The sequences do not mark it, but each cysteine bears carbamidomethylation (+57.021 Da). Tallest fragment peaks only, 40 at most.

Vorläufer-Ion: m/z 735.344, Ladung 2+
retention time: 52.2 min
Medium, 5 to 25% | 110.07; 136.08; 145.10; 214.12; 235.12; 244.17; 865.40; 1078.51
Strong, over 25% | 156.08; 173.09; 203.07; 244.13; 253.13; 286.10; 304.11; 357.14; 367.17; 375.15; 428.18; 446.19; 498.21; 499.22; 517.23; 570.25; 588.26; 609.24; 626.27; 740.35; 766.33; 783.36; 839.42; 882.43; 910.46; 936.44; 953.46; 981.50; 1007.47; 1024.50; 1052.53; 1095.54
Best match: SDTAAAAVR(+0.98)QMNPH - 99%
Formula: C59H96N20O22S
Share of listed intensity explained: 87%
Bond coverage: 12 of 13
Order taken from the database: S1-D2
Matched peaks: y2 253.13; y1 156.08; b4-H2O 357.14; b3-H2O 286.10; b3 304.11; y8 953.46; y9 1024.50; y5 626.27; b5 446.19; b5-H2O 428.18; b6 517.23; b7 588.26; y3 367.17; b6-H2O 499.22; y6 783.36; y7 882.43; y6-NH3 766.33; b4 375.15; internal TA 173.09; y5-NH3 609.24; y4 498.21; y8-NH3 936.44; y9-NH3 1007.47; y10 1095.54; b2 203.07; internal TAA 244.13; b7-H2O 570.25; y7-NH3 865.40; y2-H2O 235.12; H immonium 110.07; y10-NH3 1078.51; internal TA-CO 145.10; internal AAA 214.12

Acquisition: The sample derives from Homo sapiens. Conditions of this sample: material: saliva; clinical group: healthy; fraction: 8. MS2 fragmentation method: HCD.